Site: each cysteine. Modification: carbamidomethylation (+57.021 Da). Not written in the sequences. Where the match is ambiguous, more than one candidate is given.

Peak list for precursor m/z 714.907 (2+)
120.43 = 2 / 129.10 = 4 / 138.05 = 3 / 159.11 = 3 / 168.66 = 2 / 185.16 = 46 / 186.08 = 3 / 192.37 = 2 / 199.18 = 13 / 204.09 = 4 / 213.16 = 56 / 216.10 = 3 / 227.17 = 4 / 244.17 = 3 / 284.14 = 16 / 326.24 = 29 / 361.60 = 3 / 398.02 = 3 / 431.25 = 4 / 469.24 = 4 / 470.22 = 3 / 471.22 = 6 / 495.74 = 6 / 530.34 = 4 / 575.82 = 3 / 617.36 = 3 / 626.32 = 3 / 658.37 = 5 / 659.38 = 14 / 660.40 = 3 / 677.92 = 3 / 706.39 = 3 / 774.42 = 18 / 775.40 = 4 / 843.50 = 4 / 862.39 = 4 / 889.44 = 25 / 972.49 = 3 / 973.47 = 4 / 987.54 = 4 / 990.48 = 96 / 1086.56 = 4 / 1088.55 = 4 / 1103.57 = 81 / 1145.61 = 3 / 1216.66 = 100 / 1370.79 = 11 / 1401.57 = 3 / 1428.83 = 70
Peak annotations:
  129.10 y1-H2O
  185.16 a2
  199.18 internal-LL-CO
  213.16 b2
  227.17 internal-LL
  326.24 b3
  495.74 y8++
  530.34 y4
  658.37 y11++
  659.38 y5
  706.39 precursor-NH3++
  889.44 y7
  990.48 y8
  1103.57 y9
  1216.66 y10
Peptide candidates:
1. IVLLTDDEINRK, 99%
Modifications: none
Intensity explained: 69%
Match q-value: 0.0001
Species: Trichoplusia ni
Neutral mass: 1427.799 Da
Order not shown by the fragments: I9-K12

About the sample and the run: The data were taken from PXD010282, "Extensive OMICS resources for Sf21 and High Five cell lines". The study covers Spodoptera frugiperda and Trichoplusia ni. Sample conditions: strain: High Five; material: cells; extract: tryptic peptides, high pH reversed-phase prefractionated; method: MaxQuant Andromeda peak list, HCD FTMS. Digestion was done with trypsin. Peaks come from MaxQuant's processed lists, in which most multiply charged fragments are given as 1+.